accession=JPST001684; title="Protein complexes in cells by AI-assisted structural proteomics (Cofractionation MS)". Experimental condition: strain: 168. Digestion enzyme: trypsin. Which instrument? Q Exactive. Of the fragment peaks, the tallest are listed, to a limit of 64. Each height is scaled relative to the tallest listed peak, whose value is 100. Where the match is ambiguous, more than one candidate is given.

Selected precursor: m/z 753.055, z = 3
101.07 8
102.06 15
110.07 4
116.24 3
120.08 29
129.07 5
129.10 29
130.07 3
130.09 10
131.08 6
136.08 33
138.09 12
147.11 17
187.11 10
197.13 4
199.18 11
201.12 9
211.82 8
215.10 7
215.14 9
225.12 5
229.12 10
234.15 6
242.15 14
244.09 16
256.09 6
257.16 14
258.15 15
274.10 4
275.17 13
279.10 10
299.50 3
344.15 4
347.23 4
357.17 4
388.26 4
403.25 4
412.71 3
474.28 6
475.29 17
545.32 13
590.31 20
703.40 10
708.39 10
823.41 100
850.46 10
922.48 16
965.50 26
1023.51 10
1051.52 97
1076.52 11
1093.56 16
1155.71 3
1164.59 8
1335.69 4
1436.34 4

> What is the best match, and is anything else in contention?
RFVAAYDVEIQDFIDSIQK
Chance of being right: 99%

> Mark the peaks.
147.11: y1
275.17: y2
138.09: y2^2
388.26: y3
475.29: y4
590.31: y5
703.40: y6
850.46: y7
965.50: y8
1093.56: y9
1335.69: y11
403.25: b3
474.28: b4
545.32: b5
708.39: b6
823.41: b7
922.48: b8
1051.52: b9
1164.59: b10
129.10: y1-18
130.09: y1-17
257.16: y2-18
258.15: y2-17
1076.52: y9-17
187.11: internal DV-28
201.12: internal SI
215.10: internal DV
229.12: internal VE
242.15: internal IQ
244.09: internal QD
279.10: internal YD
357.17: internal IQD
101.07: imm Q
102.06: imm E
120.08: imm F
136.08: imm Y

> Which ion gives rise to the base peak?
m/z 823.41 is b7: the first 7 residues (RFVAAYD), charge 1+.

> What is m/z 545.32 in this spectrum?
The signal at m/z 545.32 is annotated b5: the first 5 residues (RFVAA), charge 1+.